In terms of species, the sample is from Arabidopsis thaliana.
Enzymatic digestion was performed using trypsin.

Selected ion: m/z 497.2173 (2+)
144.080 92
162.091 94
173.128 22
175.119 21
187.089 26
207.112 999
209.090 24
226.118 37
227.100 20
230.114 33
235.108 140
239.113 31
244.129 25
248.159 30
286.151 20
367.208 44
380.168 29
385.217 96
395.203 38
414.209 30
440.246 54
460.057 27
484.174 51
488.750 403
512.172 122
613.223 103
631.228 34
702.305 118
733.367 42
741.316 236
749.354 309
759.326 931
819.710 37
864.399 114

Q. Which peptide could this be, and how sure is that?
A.
- SFGSDDHTK, 95%

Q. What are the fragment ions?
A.
207.112: a2
235.108: b2
239.113: internal HT
248.159: y2
367.208: y3-H2O
380.168: y7++
385.217: y3
702.305: y6
741.316: y7-H2O
759.326: y7

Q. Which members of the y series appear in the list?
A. y2, y3, y6 and y7.

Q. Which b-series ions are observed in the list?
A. b2.